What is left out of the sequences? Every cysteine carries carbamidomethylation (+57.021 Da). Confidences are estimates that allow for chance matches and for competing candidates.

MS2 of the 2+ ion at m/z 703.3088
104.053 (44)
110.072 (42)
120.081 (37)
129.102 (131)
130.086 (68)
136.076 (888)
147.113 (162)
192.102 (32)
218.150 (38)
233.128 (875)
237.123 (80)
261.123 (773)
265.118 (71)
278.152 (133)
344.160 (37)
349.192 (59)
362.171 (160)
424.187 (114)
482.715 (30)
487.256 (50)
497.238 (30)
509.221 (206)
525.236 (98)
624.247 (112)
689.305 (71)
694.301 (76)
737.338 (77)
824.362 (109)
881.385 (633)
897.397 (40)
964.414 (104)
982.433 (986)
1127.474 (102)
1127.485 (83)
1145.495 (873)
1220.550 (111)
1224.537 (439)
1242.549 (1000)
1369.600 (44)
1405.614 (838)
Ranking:
1. YPYTGSLDCAMK (confidence 0.99)
Modified residues: only the fixed ones; Precursor error: -1.7 ppm; Neutral mass: 1404.603 Da
Assigned peaks: Imm-M (104.053), y(1)-H2O (129.102), y(1)-NH3 (130.086), Imm-Y (136.076), y(1) (147.113), a(2) (233.128), int. YT-CO (237.123), b(2) (261.123), int. YT (265.118), y(2) (278.152), int. PYT-H2O (344.160), y(3) (349.192), int. PYT (362.171), b(3) (424.187), y(9)-H2O++ (482.715), a(4) (497.238), y(4) (509.221), b(4) (525.236), y(5) (624.247), precursor-H2O++ (694.301), y(6) (737.338), y(7) (824.362), y(8) (881.385), b(8) (897.397), y(9)-H2O (964.414), y(9) (982.433), y(10)-H2O (1127.485), y(10) (1145.495), y(11)-H2O (1224.537), y(11) (1242.549), precursor (1405.614)

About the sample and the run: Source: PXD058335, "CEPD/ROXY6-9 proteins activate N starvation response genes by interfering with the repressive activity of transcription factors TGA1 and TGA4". Sampled organism(s): Arabidopsis thaliana. Conditions of this sample: strain: Col-0; material: root; treatment: biotin 150 µM, 1 h; extract: streptavidin pull-down of biotinylated proteins. Cleaved with trypsin. MS used: Q Exactive HF. Multiply charged fragments may be listed at their singly charged m/z, since the data were charge-deconvoluted.